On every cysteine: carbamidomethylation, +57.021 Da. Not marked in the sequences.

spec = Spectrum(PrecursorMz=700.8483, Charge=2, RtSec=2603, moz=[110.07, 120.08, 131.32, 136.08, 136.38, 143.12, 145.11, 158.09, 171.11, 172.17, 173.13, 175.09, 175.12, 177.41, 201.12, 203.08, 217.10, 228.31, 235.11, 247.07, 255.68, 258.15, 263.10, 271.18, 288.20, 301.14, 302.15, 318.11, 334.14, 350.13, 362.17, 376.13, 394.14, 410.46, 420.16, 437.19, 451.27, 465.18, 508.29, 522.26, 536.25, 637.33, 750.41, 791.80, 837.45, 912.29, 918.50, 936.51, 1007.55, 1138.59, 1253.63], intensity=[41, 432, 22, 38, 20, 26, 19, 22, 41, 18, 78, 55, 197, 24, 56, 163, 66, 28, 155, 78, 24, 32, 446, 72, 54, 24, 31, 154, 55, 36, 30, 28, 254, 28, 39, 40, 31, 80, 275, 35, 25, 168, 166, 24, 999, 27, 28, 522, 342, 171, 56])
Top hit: FDMAVSLEGYLR
P(correct): 99%
Modifications: none
Formula: C63H97N15O19S
Intensity explained: 91%
Bond coverage: 11 of 11
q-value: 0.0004
Precursor neutral mass: 1399.682 Da
Stretches of unproven order: none
Ions assigned: 837.45 -> y7 | 936.51 -> y8 | 263.10 -> b2 | 120.08 -> imm F | 1007.55 -> y9 | 508.29 -> y4 | 394.14 -> b3 | 175.12 -> y1 | 1138.59 -> y10 | 637.33 -> y5 | 750.41 -> y6 | 203.08 -> internal-MA | 235.11 -> a2 | 318.11 -> internal-DMA | 465.18 -> b4 | 173.13 -> internal-SL-CO | 247.07 -> internal-DM | 271.18 -> y2-NH3 | 201.12 -> internal-SL | 1253.63 -> y11 | 175.09 -> internal-MA-CO | 288.20 -> y2 | 171.11 -> internal-AV | 437.19 -> a4 | 136.08 -> imm Y | 350.13 -> internal-EGY | 258.15 -> internal-AVS | 302.15 -> internal-MAV | 451.27 -> y3 | 918.50 -> y8-H2O | 376.13 -> b3-H2O | 143.12 -> internal-AV-CO | 158.09 -> y1-NH3

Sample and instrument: Digested with trypsin. Data acquired on Q Exactive.